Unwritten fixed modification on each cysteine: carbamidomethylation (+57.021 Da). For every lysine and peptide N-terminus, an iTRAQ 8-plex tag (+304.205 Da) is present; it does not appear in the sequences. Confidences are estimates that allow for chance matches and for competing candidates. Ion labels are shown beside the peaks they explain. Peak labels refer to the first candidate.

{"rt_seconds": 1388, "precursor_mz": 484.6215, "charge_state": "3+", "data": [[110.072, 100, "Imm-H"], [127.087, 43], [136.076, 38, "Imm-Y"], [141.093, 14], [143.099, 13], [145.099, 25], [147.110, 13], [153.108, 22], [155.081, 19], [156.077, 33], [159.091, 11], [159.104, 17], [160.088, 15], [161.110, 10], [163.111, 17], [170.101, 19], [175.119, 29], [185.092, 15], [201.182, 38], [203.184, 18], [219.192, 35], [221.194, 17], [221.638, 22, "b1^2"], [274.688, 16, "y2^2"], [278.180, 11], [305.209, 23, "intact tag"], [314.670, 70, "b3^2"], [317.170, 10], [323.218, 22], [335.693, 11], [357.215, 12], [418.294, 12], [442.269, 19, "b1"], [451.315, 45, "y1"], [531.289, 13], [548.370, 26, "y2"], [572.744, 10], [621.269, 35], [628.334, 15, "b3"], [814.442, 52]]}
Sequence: HADIYPK [90%]
Modified residues: only the fixed ones; Formula: C53[13C]14H106N16[15N]2O17; Theoretical neutral mass: 1450.8394 Da; Precursor mass error: +2.3 ppm; Share of listed intensity explained: 38%; Bond coverage: 4 of 6; Protein match: Zinc finger RNA-binding protein (C7M84_023410, A0A3R7Q1B7); Position in protein: 31-37; Protein's organism: Penaeus vannamei; Precursor neutral mass: 1450.843 Da; Order not fixed by the main ion series: A2-D3, I4-Y5

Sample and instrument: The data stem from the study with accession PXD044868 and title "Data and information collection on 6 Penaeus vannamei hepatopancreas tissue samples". Sample from Penaeus vannamei. Recorded for this sample: material: hepatopancreas; treatment: white spot syndrome virus infection; time: 12 h post infection. Enzymatic digestion was performed using trypsin. Recorded on Q Exactive HF.